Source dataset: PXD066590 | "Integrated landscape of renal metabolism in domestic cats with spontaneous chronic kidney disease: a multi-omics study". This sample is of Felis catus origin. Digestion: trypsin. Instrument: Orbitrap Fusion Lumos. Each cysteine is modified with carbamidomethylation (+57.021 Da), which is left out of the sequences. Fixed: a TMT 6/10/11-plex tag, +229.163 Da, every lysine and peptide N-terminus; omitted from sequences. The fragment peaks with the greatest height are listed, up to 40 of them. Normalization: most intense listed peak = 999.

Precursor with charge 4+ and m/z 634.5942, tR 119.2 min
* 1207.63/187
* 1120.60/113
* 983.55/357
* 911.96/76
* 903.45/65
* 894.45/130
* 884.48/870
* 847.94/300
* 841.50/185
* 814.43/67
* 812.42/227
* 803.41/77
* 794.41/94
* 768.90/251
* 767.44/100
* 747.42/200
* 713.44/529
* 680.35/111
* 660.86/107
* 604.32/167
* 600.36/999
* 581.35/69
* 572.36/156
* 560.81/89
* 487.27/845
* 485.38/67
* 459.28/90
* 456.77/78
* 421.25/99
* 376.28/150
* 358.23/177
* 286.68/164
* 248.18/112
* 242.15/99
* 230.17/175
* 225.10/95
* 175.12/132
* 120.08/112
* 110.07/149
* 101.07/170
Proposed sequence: QEILQASSELSHVHIQSMLR
ID confidence: almost certain, 99%
Modifications: only the fixed ones; Calculated mass: 2534.3478 Da; Mass error: -0.0 ppm; Matched intensity: 84%; Bonds covered: 14 of 19; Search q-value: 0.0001; Protein: acetyl-CoA carboxylase (ACACB, A0ABI8AE72); Residues the ladder does not order: S8-E9, I15-L19
Fragment matches: y1 = 175.12 | y6 = 747.42 | y7 = 884.48 | y8 = 983.55 | y9 = 1120.60 | y9(2+) = 560.81 | y10 = 1207.63 | y10(2+) = 604.32 | y11(2+) = 660.86 | y13(2+) = 768.90 | y14(2+) = 812.42 | y15(2+) = 847.94 | y16(2+) = 911.96 | b1 = 358.23 | b2 = 487.27 | b3 = 600.36 | b4 = 713.44 | b5 = 841.50 | y14-H2O(2+) = 803.41 | y16-NH3(2+) = 903.45 | a2 = 459.28 | a3 = 572.36 | int SH = 225.10 | int LQ = 242.15 | Q immonium = 101.07 | H immonium = 110.07 | whole tag = 230.17